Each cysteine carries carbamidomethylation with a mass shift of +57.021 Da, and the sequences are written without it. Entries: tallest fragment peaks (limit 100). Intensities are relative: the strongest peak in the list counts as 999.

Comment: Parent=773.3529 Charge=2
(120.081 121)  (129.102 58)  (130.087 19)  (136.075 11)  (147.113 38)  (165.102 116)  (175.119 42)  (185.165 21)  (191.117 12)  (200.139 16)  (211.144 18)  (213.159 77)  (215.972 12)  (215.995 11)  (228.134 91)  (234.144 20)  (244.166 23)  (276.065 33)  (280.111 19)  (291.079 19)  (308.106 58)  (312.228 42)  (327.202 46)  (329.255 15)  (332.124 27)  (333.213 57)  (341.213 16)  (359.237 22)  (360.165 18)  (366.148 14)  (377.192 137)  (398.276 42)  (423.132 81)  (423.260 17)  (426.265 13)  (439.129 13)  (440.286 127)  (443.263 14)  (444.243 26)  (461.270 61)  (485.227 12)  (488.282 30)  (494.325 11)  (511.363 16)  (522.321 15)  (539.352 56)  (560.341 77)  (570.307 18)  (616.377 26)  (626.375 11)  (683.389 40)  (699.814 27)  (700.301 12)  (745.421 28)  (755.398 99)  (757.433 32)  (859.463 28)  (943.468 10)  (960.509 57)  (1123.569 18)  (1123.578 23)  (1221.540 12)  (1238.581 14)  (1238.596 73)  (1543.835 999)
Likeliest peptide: FCDYTNEKNNLK
Posterior probability: 99%
Close rivals: none close
Modified residues: only the fixed ones; Molecular formula: C66H100N18O23S; Calculated mass: 1544.6929 Da; Matched intensity: 21%
Ion assignments: Imm-F 120.081, b3 423.132, y10 1238.596, y1-H2O 129.102, b2 308.106, y8 960.509, y1 147.113, y4 488.282, y7 859.463, y6 745.421, y11++ 699.814, y5 616.377, y9 1123.578, y1-NH3 130.087, a2 280.111, b11++ 700.301, Imm-Y 136.075

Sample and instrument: The biological material was derived from Brachypodium distachyon. Conditions of this sample: material: leaf; health: healthy; extract: co-immunoprecipitation eluate, in-gel trypsin digest. Enzymatic digestion was performed using trypsin. Instrument = Q Exactive HF. The software merged each recognised isotope cluster into one peak at charge 1.